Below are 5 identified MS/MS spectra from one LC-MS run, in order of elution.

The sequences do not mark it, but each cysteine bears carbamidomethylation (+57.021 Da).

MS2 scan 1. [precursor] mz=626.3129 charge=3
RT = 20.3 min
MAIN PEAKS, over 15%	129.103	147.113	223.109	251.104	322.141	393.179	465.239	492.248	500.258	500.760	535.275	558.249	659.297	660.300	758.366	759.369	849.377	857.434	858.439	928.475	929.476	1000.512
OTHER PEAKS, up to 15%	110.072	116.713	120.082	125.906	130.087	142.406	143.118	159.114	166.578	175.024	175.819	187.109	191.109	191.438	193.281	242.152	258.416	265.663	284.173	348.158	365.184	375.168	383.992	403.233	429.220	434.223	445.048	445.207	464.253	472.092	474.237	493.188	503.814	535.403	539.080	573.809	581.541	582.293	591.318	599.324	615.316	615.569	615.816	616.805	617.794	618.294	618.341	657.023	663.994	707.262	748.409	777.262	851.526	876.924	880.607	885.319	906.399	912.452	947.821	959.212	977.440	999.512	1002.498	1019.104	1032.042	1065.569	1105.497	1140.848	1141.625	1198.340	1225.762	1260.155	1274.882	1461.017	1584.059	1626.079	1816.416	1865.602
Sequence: (ac)-EATRKSYAAVVTNCHK
Estimated confidence: 85%
Other candidates: none of these 15%
Modified residues: acetylation on the N-terminus
Elemental formula: C79H129N25O26S
Calculated mass: 1875.9261 Da
Mass error: -4.9 ppm
Protein match: Titin (TTN, Q8WZ42)
Identified fragments: 147.11 y1+; 284.17 y2+; 558.25 y4+; 659.30 y5+; 758.37 y6+; 857.43 y7+; 429.22 y7++; 928.48 y8+; 999.51 y9+; 500.26 y9++; 129.10 y1-H2O+; 130.09 y1-NH3+; 1002.50 b9-H2O+; 110.07 immonium H

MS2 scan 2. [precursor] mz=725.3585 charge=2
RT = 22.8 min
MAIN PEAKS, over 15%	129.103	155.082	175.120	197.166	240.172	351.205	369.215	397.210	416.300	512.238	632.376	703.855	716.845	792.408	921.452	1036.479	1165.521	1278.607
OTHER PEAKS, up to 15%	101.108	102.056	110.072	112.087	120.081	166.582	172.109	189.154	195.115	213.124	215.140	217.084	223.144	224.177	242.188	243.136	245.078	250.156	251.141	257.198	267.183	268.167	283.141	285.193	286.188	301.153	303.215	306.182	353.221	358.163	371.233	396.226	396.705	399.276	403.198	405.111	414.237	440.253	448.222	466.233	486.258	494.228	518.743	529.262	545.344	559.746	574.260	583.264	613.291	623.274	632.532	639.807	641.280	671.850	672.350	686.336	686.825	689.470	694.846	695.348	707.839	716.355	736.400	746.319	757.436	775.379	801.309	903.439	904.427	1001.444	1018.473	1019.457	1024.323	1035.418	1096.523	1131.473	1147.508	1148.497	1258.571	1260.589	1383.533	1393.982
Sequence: (carb)-KLEDECSELKR
Estimated confidence: 99%
Modified residues: carbamylation on the N-terminus
Elemental formula: C58H100N18O23S
Calculated mass: 1448.6929 Da
Mass error: +6.6 ppm
Protein match: Myosin-7 (MYH7, P12883)
Identified fragments: 175.12 y1+; 303.22 y2+; 416.30 y3+; 545.34 y4+; 632.38 y5+; 792.41 y6+; 396.71 y6++; 921.45 y7+; 1036.48 y8+; 518.74 y8++; 1165.52 y9+; 583.26 y9++; 1278.61 y10+; 639.81 y10++; 172.11 b1+; 285.19 b2+; 414.24 b3+; 529.26 b4+; 1147.51 b9+; 286.19 y2-NH3+; 399.28 y3-NH3+; 775.38 y6-NH3+; 903.44 y7-H2O+; 904.43 y7-NH3+; 1018.47 y8-H2O+; 1019.46 y8-NH3+; 1148.50 y9-NH3+; 1260.59 y10-H2O+; 267.18 b2-H2O+; 268.17 b2-NH3+; 396.23 b3-H2O+; 397.21 b3-NH3+; 512.24 b4-NH3+; 641.28 b5-NH3+; 801.31 b6-NH3+; 1258.57 b10-NH3+; 257.20 a2+; 716.36 parent-H2O++; 716.85 parent-NH3++; 215.14 LE-CO internal; 217.08 SE internal; 242.19 LK internal; 243.14 LE internal; 245.08 ED internal; 353.22 ELK-H2O internal; 358.16 LED internal; 371.23 ELK internal; 405.11 DEC internal; 101.11 immonium K; 102.06 immonium E; 112.09 immonium R-NH3

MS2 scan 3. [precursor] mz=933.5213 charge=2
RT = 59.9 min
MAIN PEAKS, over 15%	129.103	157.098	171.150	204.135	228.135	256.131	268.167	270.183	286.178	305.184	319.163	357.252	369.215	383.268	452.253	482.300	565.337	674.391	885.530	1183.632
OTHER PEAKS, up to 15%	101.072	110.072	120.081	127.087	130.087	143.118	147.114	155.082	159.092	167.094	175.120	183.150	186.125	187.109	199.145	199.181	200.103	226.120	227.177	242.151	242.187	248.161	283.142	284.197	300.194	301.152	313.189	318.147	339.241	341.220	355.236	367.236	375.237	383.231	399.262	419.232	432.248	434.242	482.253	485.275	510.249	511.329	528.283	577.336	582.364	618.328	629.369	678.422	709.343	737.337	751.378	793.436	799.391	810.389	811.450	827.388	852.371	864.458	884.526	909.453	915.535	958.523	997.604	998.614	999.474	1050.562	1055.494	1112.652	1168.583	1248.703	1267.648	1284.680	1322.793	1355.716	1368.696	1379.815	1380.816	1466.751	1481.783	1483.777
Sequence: (carb)-LLLQATPQFHPGYPLK
Estimated confidence: 99%
Modified residues: carbamylation on the N-terminus
Elemental formula: C89H136N22O22
Calculated mass: 1865.0200 Da
Mass error: +4.3 ppm
Protein match: Titin (TTN, Q8WZ42)
Identified fragments: 147.11 y1+; 357.25 y3+; 577.34 y5+; 674.39 y6+; 811.45 y7+; 958.52 y8+; 1183.63 y10+; 1284.68 y11+; 1355.72 y12+; 1483.78 y13+; 157.10 b1+; 270.18 b2+; 383.27 b3+; 511.33 b4+; 582.36 b5+; 130.09 y1-NH3+; 339.24 y3-H2O+; 1267.65 y11-NH3+; 1466.75 y13-NH3+; 565.34 b5-NH3+; 129.10 a1+; 242.19 a2+; 283.14 QAT-H2O internal; 301.15 QAT internal; 313.19 LQA internal; 318.15 PGY internal; 355.24 LLQ internal; 510.25 PQFH internal; 528.28 PGYPL internal; 101.07 immonium Q; 110.07 immonium H; 120.08 immonium F

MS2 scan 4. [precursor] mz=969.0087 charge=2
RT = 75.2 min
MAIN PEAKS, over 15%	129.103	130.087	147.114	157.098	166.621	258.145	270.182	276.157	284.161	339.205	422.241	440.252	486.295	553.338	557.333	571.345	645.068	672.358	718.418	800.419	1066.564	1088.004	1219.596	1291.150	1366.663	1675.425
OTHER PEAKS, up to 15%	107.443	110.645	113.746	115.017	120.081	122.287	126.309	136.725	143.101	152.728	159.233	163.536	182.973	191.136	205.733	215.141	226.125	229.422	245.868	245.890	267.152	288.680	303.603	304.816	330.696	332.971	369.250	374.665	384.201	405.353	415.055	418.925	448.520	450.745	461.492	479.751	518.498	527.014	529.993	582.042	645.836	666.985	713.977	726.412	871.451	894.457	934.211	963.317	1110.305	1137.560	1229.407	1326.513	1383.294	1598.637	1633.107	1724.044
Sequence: (carb)-LLSTLFANYAGADAPIEK
Estimated confidence: 99%
Modified residues: carbamylation on the N-terminus
Elemental formula: C88H137N21O28
Calculated mass: 1935.9942 Da
Mass error: +4.5 ppm
Protein match: Myosin-7 (MYH7, P12883)
Identified fragments: 147.11 y1+; 276.16 y2+; 486.30 y4+; 557.33 y5+; 672.36 y6+; 800.42 y8+; 871.45 y9+; 1219.60 y12+; 1366.66 y13+; 157.10 b1+; 270.18 b2+; 571.35 b5+; 718.42 b6+; 1066.56 b9+; 130.09 y1-NH3+; 258.15 y2-H2O+; 339.21 b3-H2O+; 440.25 b4-H2O+; 553.34 b5-H2O+; 129.10 a1+; 215.14 TL internal; 120.08 immonium F

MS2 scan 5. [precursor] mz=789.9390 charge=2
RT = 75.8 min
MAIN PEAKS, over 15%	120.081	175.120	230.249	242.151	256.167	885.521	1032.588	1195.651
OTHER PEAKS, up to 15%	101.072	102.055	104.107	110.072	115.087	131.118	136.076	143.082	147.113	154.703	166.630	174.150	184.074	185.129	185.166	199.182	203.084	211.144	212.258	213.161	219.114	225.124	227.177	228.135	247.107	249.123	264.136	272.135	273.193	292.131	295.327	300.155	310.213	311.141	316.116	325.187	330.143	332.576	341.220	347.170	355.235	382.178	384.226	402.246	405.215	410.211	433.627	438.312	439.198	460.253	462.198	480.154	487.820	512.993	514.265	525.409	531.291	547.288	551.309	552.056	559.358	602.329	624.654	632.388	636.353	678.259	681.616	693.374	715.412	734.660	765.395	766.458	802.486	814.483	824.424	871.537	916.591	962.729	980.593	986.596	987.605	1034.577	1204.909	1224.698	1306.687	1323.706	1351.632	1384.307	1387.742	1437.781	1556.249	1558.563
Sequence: (carb)-VIQYFAVIAAIGDR
Estimated confidence: 99%
Modified residues: carbamylation on the N-terminus
Elemental formula: C73H115N19O20
Calculated mass: 1577.8566 Da
Mass error: +4.3 ppm
Protein match: Myosin-7 (MYH7, P12883)
Identified fragments: 175.12 y1+; 347.17 y3+; 460.25 y4+; 531.29 y5+; 602.33 y6+; 715.41 y7+; 814.48 y8+; 885.52 y9+; 1032.59 y10+; 1195.65 y11+; 1323.71 y12+; 143.08 b1+; 256.17 b2+; 384.23 b3+; 547.29 b4+; 765.40 b6+; 272.14 y2-H2O+; 330.14 y3-NH3+; 514.27 y5-NH3+; 1306.69 y12-NH3+; 1387.74 b13-NH3+; 115.09 a1+; 185.13 IA internal; 185.17 VI-CO internal; 213.16 VI internal; 219.11 FA internal; 242.15 IQ internal; 264.14 QY-CO internal; 292.13 QY internal; 311.14 YF internal; 355.24 AVIA internal; 382.18 YFA internal; 405.22 IQY internal; 439.20 QYF internal; 101.07 immonium Q; 120.08 immonium F; 136.08 immonium Y

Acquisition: The sample analysed here came from Homo sapiens. Recorded for this sample: clinical group: histologically normal; time: adult; material: heart; extract: basic reversed-phase peptide fractionation; method: basic reversed-phase fractionation, LTQ Orbitrap Velos; fraction: 17. The enzyme used for digestion was trypsin. The peptide ions were fragmented by HCD.